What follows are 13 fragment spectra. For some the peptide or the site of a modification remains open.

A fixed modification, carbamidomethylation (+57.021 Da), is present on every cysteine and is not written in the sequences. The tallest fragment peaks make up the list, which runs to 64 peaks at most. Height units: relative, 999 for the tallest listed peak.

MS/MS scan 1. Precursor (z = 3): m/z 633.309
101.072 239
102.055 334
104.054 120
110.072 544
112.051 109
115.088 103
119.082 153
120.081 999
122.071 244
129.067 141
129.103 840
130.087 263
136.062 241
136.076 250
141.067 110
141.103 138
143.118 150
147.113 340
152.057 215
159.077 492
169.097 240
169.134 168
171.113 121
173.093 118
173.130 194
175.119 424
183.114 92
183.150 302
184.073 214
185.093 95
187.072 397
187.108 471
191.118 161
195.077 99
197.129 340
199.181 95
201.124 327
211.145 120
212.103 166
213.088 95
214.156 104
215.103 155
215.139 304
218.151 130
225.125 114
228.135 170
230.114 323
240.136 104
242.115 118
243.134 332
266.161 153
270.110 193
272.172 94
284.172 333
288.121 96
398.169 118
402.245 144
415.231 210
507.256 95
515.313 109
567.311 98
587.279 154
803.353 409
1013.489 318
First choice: DATQIEINPLSETSDHK - 0.90
Chemical formula: C79H128N22O32 | Share of listed intensity explained: 36% | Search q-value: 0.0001 | Precursor neutral mass: 1896.905 Da
Explained peaks:
101.072 imm Q
102.055 imm E
110.072 imm H
129.103 y1-H2O+
130.087 y1-NH3+
147.113 y1+
159.077 a2+
187.072 b2+
266.161 y2-H2O+
270.110 b3-H2O+
284.172 y2+
288.121 b3+
398.169 b4-H2O+
587.279 y5+
803.353 y7+
1013.489 y9+

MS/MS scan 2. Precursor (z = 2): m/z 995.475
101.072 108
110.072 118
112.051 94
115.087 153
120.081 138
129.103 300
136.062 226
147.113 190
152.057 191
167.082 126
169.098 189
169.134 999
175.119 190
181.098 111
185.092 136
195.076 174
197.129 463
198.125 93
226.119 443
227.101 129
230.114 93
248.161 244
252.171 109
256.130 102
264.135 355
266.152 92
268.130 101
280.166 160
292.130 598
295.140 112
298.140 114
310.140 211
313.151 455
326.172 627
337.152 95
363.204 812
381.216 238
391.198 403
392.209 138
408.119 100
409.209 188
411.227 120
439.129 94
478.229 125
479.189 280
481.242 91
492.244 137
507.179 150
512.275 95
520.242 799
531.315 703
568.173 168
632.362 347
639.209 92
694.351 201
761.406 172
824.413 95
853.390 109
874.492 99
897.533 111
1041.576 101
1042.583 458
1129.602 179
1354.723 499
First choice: [+42.0106]-ST[+79.9663]PVEPQSPALETPSVTK - 0.55; else [+42.0106]-S[+79.9663]TPVEPQSPALETPSVTK - 0.40
Precursor neutral mass: 1988.935 Da
Explained peaks, assuming the first:
101.072 imm Q
129.103 y1-H2O+
147.113 y1+
248.161 y2+
256.130 SPA internal
295.140 PQS-H2O internal
310.140 b3-H3PO4+
313.151 PQS internal
326.172 PVE internal
408.119 b3+
409.209 b4-H3PO4+
411.227 PALE internal
481.242 PQSPA internal
512.275 PALET internal
531.315 y5+
632.362 y6+
761.406 y7+
874.492 y8+
1042.583 y10+
1129.602 y11+
1354.723 y13+

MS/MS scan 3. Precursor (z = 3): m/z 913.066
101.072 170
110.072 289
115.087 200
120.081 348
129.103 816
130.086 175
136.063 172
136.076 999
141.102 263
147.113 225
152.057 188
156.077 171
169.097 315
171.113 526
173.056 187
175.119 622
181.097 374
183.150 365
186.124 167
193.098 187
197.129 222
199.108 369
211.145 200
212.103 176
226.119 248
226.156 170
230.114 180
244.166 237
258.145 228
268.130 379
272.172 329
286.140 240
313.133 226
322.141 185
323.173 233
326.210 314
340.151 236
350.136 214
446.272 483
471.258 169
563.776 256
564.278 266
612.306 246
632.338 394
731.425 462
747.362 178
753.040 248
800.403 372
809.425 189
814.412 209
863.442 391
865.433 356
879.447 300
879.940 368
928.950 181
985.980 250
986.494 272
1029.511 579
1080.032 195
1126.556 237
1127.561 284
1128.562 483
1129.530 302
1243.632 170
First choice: DGLPTSGGVS[+79.9663]APSRPNS[+79.9663]IHDADAISR - 0.10; else DGLPTS[+79.9663]GGVSAPSRPNS[+79.9663]IHDADAISR - 0.10; else DGLPTS[+79.9663]GGVS[+79.9663]APSRPNSIHDADAISR - 0.05; else DGLPTSGGVSAPS[+79.9663]RPNS[+79.9663]IHDADAISR - 0.05; else something unlisted - 0.70
Precursor neutral mass: 2736.176 Da
Explained peaks, assuming the first:
110.072 imm H
173.056 b2+
175.119 y1+
258.145 a3+
268.130 b3-H2O+
286.140 b3+
446.272 y4+
632.338 y6+
747.362 y7+

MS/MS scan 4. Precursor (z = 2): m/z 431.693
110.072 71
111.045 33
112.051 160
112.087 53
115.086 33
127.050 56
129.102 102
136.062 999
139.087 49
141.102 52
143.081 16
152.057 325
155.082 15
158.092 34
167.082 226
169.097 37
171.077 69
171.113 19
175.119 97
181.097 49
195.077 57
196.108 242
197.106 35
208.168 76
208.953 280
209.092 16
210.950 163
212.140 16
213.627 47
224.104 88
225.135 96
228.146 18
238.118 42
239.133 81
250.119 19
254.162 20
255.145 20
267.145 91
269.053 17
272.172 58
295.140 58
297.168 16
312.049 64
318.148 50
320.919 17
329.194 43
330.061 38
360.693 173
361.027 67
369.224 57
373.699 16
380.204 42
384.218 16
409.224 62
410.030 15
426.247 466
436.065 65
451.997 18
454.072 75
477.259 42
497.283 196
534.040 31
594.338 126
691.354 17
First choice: T[+79.9663]PNTPPR - 0.90
Chemical formula: C33H56N11O14P | Share of listed intensity explained: 8% | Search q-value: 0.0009 | Precursor neutral mass: 861.371 Da
Explained peaks:
112.087 imm R-NH3
158.092 y1-NH3+
175.119 y1+
181.097 b2-H3PO4+
254.162 y2-H2O+
255.145 y2-NH3+
272.172 y2+
295.140 b3-H3PO4+
369.224 y3+

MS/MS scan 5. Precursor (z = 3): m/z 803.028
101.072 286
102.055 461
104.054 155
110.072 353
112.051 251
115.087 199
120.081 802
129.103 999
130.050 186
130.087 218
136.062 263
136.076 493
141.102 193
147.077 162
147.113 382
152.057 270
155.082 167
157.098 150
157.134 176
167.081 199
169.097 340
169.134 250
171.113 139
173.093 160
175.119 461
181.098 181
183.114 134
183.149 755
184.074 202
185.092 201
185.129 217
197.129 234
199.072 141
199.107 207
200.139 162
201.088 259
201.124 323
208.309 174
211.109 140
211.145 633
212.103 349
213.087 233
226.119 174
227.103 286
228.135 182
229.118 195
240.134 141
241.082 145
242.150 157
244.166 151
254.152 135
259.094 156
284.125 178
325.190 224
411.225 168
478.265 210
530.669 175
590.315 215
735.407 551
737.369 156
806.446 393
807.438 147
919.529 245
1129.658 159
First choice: EHT[+79.9663]PDDSDTAEPLIAPNIYTK - 0.70; else EHTPDDS[+79.9663]DTAEPLIAPNIYTK - 0.10; else EHTPDDSDT[+79.9663]AEPLIAPNIYTK - 0.05
Precursor neutral mass: 2406.062 Da
Explained peaks, assuming the first:
102.055 a1+
110.072 imm H
129.103 y1-H2O+
130.087 y1-NH3+
136.076 imm Y
147.113 y1+
325.190 PNI internal
411.225 y3+
530.669 b9-H2O++
735.407 y6+
806.446 y7+
919.529 y8+
1129.658 y10+

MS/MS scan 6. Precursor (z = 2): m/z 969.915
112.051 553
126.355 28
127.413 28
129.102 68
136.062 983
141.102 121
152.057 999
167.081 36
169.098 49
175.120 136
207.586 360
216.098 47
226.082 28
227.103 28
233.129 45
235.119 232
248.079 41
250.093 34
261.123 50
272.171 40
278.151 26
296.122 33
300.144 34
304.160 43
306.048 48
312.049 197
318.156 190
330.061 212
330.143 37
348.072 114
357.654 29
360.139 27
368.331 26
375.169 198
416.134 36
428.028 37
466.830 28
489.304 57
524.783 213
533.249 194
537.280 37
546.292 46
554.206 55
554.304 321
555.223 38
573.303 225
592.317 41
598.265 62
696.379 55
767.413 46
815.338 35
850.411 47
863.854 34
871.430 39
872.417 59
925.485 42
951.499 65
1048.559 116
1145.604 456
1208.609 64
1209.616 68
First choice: T[+79.9663]AS[+79.9663]PYNPPPSAAAPPANR - 0.75; else TAS[+79.9663]PY[+79.9663]NPPPSAAAPPANR - 0.10; else something unlisted - 0.15
Precursor neutral mass: 1937.815 Da
Explained peaks, assuming the first:
175.120 y1+
375.169 PYN internal
524.783 y11++
537.280 y5-NH3+
554.304 y5+
573.303 y12++
696.379 y7+
767.413 y8+
951.499 y10+
1048.559 y11+
1145.604 y12+

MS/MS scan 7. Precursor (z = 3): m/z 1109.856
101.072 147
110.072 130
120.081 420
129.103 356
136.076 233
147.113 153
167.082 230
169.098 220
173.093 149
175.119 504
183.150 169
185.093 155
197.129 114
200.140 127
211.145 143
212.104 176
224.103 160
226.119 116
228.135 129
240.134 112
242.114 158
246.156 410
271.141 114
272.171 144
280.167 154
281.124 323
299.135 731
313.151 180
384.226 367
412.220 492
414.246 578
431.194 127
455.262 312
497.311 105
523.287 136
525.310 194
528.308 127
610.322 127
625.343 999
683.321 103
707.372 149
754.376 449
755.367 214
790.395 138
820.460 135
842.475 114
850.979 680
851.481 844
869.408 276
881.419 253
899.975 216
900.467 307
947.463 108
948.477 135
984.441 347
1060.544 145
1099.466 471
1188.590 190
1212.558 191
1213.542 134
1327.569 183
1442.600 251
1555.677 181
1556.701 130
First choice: ATSAPLS[+79.9663]PSATALLPSNILDDLDDDEPNPAAR - 0.45; else ATS[+79.9663]APLSPSATALLPSNILDDLDDDEPNPAAR - 0.25; else ATSAPLSPS[+79.9663]ATALLPSNILDDLDDDEPNPAAR - 0.05; else ATSAPLSPSAT[+79.9663]ALLPSNILDDLDDDEPNPAAR - 0.05; else something unlisted - 0.20
Precursor neutral mass: 3326.546 Da
Explained peaks, assuming the first:
173.093 b2+
175.119 y1+
240.134 PAA internal
242.114 b3-H2O+
246.156 y2+
281.124 PSN-H2O internal
299.135 PSN internal
313.151 b4-H2O+
412.220 LPSN internal
414.246 y4+
523.287 b6-H2O+
610.322 b7-H3PO4+
625.343 y6+
707.372 b8-H3PO4+
754.376 y7+
869.408 y8+
984.441 y9+
1099.466 y10+
1212.558 y11+
1327.569 y12+
1442.600 y13+
1555.677 y14+

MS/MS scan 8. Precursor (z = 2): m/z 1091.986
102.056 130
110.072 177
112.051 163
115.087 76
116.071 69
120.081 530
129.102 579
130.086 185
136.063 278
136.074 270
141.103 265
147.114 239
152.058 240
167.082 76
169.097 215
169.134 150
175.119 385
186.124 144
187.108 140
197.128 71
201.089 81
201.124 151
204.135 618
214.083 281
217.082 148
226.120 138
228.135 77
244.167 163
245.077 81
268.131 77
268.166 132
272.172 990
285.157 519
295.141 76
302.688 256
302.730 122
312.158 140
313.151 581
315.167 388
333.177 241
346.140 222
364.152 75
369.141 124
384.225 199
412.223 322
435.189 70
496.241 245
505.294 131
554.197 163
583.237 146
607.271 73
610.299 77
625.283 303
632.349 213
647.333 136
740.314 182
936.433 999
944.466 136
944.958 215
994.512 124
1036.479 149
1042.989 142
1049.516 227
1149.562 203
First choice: SGSVVQGNTS[+79.9663]HLPVDEYEGK - 0.40; else S[+79.9663]GSVVQGNTSHLPVDEYEGK - 0.20; else SGSVVQGNT[+79.9663]SHLPVDEYEGK - 0.20; else SGS[+79.9663]VVQGNTSHLPVDEYEGK - 0.10
Precursor neutral mass: 2181.957 Da
Explained peaks, assuming the first:
102.056 imm E
110.072 imm H
129.102 y1-H2O+
130.086 y1-NH3+
136.074 imm Y
147.114 y1+
169.134 PV-CO internal
186.124 y2-H2O+
187.108 y2-NH3+
197.128 PV internal
204.135 y2+
214.083 b3-H2O+
217.082 DE-CO internal
228.135 VQ internal
245.077 DE internal
285.157 VQG internal
312.158 PVD internal
313.151 b4-H2O+
315.167 y3-H2O+
333.177 y3+
384.225 VVQG internal
412.223 b5-H2O+
496.241 y4+
607.271 y5-H2O+
625.283 y5+
740.314 y6+
936.433 y8+
1036.479 b11-H3PO4+
1042.989 precursor-H3PO4++
1049.516 y9+
1149.562 b12-H3PO4+

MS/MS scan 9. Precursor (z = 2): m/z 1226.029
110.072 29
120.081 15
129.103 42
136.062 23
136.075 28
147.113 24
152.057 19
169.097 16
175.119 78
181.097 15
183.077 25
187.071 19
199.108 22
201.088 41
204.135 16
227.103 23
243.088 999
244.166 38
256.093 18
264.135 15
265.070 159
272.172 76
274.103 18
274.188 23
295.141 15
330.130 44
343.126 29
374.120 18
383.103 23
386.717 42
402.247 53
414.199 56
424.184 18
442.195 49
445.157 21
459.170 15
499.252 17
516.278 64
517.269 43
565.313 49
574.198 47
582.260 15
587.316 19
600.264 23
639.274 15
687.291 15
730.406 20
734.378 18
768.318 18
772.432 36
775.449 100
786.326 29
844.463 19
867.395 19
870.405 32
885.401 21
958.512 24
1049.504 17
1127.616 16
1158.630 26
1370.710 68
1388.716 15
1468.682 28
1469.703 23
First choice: SGES[+79.9663]VGTGEVPDSLNS[+79.9663]PIYQVR - 0.65; else SGESVGT[+79.9663]GEVPDSLNS[+79.9663]PIYQVR - 0.15; else S[+79.9663]GESVGTGEVPDSLNS[+79.9663]PIYQVR - 0.15
Precursor neutral mass: 2450.043 Da
Explained peaks, assuming the first:
136.075 imm Y
175.119 y1+
256.093 b3-H2O+
274.103 b3+
274.188 y2+
343.126 b4-H3PO4+
402.247 y3+
442.195 b5-H3PO4+
565.313 y4+
600.264 b7-H3PO4+
775.449 y6+
786.326 b9-H3PO4+
844.463 y7-H3PO4+
885.401 b10-H3PO4+
958.512 y8-H3PO4+
1158.630 y10-H3PO4+
1370.710 y12-H3PO4+
1468.682 y12+

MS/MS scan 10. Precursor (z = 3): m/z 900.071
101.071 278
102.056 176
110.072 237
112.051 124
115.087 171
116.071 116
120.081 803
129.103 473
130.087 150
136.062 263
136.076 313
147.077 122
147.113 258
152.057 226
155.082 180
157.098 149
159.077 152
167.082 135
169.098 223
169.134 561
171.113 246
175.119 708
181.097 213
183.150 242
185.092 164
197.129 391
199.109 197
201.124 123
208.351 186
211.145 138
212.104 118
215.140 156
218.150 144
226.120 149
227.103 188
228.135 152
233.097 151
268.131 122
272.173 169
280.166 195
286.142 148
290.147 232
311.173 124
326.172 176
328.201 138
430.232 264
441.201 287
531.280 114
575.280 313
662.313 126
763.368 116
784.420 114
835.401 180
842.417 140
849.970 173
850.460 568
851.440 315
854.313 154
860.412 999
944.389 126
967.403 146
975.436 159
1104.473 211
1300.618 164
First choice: QRT[+79.9663]FEEILGDEPVEDPTSPSTDR - 0.90
Chemical formula: C110H173N30O47P | Share of listed intensity explained: 36% | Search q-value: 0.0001 | Precursor neutral mass: 2697.191 Da
Explained peaks:
101.071 a1+
102.056 imm E
120.081 imm F
175.119 y1+
286.142 LGD internal
290.147 y2+
326.172 EPV internal
441.201 DEPV internal
575.280 y5+
662.313 y6+
763.368 y7+
842.417 y8-H2O+
854.313 b6-NH3+
860.412 y8+
967.403 b7-NH3+
975.436 y9+
1104.473 y10+
1300.618 y12+

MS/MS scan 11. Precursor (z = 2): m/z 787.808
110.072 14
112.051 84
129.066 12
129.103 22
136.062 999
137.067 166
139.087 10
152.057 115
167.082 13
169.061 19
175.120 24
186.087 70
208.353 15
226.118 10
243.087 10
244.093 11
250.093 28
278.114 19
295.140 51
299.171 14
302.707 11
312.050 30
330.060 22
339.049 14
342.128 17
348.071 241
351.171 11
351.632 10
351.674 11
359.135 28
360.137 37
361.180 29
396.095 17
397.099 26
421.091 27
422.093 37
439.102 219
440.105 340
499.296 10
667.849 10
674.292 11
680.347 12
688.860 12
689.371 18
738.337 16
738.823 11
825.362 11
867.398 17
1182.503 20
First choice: S[+79.9663]PQDQNGGMNGAYR - 0.90
Chemical formula: C59H92N21O26PS | Share of listed intensity explained: 4% | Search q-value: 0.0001 | Precursor neutral mass: 1573.601 Da
Explained peaks:
167.082 b2-H3PO4+
175.120 y1+
295.140 b3-H3PO4+
738.823 precursor-H3PO4++
825.362 y8+
1182.503 y11+

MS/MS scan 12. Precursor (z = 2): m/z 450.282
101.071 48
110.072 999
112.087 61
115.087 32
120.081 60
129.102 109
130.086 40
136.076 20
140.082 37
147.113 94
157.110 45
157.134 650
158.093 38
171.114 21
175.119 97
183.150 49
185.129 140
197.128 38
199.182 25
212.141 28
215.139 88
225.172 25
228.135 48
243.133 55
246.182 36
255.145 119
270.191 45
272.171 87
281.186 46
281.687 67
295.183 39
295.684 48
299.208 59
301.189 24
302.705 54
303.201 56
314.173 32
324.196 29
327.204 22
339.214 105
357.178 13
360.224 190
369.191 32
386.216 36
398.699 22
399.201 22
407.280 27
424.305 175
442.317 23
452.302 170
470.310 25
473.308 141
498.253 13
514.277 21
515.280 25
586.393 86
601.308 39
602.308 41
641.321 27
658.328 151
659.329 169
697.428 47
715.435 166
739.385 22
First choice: AIEILGGVK - 0.99
Chemical formula: C41H74N10O12 | Share of listed intensity explained: 34% | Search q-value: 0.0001 | Precursor neutral mass: 898.549 Da
Explained peaks:
129.102 y1-H2O+
130.086 y1-NH3+
147.113 y1+
157.134 a2+
185.129 b2+
228.135 LGG internal
246.182 y2+
303.201 y3+
314.173 b3+
327.204 LGGV internal
360.224 y4+
473.308 y5+
586.393 y6+
697.428 y7-H2O+
715.435 y7+

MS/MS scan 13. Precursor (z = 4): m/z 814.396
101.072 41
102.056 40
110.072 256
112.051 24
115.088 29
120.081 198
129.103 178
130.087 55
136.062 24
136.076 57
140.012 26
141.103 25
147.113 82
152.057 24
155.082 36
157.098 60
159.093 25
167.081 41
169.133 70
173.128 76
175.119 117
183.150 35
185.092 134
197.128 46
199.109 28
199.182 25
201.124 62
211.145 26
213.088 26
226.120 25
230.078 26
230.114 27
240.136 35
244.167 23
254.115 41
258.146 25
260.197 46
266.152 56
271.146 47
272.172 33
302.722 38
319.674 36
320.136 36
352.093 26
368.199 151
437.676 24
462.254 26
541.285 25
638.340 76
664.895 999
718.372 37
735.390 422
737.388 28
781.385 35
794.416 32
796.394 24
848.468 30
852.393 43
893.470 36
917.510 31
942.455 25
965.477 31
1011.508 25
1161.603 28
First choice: SPS[+79.9663]PVDNLDVTELQHQHSTQIIPPHTQR - 0.60; else S[+79.9663]PSPVDNLDVTELQHQHSTQIIPPHTQR - 0.20; else something unlisted - 0.20
Precursor neutral mass: 3253.555 Da
Explained peaks, assuming the first:
101.072 imm Q
102.056 imm E
110.072 imm H
157.098 a2+
167.081 b2-H2O+
175.119 y1+
185.092 b2+
254.115 b3-H3PO4+
271.146 y4++
319.674 y5++
352.093 b3+
368.199 y6++
541.285 y4+
638.340 y5+
735.390 y6+
848.468 y7+

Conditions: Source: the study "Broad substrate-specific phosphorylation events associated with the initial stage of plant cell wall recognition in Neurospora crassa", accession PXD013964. The biological material was derived from Neurospora crassa. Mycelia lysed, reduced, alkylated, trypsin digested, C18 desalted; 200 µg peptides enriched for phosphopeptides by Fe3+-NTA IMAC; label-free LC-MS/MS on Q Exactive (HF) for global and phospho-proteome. The peptides result from digestion with trypsin.